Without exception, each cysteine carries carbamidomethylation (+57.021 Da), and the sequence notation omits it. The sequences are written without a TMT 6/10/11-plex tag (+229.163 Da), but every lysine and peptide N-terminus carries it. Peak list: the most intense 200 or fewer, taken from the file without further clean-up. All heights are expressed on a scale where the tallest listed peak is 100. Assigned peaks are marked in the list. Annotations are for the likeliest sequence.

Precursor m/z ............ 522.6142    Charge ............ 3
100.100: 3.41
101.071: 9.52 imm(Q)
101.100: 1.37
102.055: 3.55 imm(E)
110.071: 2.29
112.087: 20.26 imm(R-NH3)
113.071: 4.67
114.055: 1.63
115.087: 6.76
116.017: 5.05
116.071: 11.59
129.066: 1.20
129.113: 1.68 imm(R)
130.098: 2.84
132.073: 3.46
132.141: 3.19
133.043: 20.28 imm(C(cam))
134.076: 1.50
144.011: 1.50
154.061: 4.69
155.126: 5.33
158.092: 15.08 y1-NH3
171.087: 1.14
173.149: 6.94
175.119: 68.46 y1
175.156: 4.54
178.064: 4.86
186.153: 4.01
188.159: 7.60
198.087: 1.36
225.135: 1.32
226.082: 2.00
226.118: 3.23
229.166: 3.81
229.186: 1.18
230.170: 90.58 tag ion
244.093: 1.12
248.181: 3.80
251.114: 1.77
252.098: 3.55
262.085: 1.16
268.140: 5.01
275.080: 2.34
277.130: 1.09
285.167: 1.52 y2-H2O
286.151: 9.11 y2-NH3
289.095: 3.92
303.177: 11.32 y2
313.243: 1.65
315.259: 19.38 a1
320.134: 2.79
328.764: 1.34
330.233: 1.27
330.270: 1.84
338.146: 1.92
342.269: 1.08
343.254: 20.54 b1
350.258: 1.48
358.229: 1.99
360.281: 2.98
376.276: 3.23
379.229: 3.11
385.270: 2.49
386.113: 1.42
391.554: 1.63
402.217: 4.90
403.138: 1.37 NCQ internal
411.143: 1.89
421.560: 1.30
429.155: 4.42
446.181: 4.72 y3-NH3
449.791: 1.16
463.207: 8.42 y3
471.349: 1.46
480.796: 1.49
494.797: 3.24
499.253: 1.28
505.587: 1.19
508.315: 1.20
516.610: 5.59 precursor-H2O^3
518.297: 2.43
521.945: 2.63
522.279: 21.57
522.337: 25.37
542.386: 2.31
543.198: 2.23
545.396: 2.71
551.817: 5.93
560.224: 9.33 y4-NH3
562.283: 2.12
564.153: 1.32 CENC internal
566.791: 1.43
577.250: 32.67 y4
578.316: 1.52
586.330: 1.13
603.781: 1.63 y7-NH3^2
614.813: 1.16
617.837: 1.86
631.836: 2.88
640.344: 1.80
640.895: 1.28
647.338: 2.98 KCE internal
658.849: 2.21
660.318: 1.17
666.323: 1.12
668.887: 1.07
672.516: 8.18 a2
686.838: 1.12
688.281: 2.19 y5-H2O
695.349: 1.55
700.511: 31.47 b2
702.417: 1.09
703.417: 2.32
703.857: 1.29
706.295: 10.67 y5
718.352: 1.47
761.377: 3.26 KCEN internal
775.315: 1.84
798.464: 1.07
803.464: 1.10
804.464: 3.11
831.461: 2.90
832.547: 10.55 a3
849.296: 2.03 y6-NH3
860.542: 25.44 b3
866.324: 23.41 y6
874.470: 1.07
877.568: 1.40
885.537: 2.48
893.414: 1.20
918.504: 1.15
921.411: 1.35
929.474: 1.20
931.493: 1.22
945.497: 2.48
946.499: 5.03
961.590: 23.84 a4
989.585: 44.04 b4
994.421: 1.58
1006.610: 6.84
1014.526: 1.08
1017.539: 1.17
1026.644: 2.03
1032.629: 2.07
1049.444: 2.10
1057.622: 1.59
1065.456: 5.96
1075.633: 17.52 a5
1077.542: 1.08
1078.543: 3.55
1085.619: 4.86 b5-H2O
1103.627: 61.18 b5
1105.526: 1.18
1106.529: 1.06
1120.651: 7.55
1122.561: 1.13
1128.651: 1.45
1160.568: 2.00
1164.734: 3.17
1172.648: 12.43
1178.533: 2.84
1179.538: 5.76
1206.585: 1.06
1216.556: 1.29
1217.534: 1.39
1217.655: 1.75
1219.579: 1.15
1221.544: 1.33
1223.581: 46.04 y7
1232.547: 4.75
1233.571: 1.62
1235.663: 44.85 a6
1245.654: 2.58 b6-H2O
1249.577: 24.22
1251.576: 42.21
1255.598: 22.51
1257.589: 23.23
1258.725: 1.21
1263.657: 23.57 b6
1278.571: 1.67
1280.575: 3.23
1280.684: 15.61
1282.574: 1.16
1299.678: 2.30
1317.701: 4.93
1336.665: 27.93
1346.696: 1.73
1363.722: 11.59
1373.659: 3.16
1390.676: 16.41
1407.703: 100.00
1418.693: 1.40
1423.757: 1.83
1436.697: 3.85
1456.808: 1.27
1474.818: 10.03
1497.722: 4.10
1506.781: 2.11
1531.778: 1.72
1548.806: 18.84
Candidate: IKCENCQR, 0.99
Mods: only the fixed ones
Formula: C58[13C]8H114N18[15N]2O19S2
Monoisotopic mass: 1564.8220 Da
Precursor error: -0.8 ppm
Bond coverage: 7 of 7
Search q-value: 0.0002
Observed mass: 1564.821 Da
Residues whose order the peaks leave open: none

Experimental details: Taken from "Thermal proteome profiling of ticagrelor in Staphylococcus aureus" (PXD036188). Taxon: Staphylococcus aureus. The peptides result from digestion with trypsin. Source instrument: Q Exactive.